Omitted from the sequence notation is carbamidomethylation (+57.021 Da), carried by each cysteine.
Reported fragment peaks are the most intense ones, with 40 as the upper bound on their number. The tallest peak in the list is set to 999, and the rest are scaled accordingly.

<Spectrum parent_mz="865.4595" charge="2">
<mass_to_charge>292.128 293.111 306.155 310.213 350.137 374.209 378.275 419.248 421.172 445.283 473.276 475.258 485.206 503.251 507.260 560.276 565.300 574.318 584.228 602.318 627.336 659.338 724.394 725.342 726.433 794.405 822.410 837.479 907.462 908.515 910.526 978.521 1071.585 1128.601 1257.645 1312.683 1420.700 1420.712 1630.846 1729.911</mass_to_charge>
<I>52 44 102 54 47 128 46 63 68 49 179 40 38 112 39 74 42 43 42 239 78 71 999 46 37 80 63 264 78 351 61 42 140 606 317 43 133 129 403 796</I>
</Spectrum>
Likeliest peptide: VPIYEGYALPHAIMR - almost certain
Modifications: none
Molecular formula: C81H124N20O20S
Theoretical neutral mass: 1728.9021 Da
Precursor mass error: +1.3 ppm
Share of listed intensity explained: 88%
Peptide ends: one end was not made by the enzyme
Residues the ladder does not order: P2-I3, H11-A12, M14-R15
Peak identities: 306.155 [y2 +MR], 419.248 [y3 +I], 627.336 [y5 +HA], 724.394 [y6 +P], 837.479 [y7 +L], 908.515 [y8 +A], 1071.585 [y9 +Y], 1128.601 [y10 +G], 1257.645 [y11 +E], 1420.700 [y12 +Y], 1630.846 [y14 +PI], 310.213 [b3 +VPI], 473.276 [b4 +Y], 602.318 [b5 +E], 659.338 [b6 +G], 822.410 [b7 +Y], 445.283 [a4], 794.405 [a7], 1729.911 [precursor], 292.128 [internal GYA], 293.111 [internal YE], 350.137 [internal YEG], 374.209 [internal PIY], 421.172 [internal EGYA], 503.251 [internal PIYE], 560.276 [internal PIYEG]

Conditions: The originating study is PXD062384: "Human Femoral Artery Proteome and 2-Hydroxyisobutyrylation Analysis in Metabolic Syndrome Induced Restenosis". The specimen is from Homo sapiens. Cleaved with trypsin. The peptides were measured on timsTOF Pro. Fragments with a clear isotope pattern were recalculated as singly charged ions.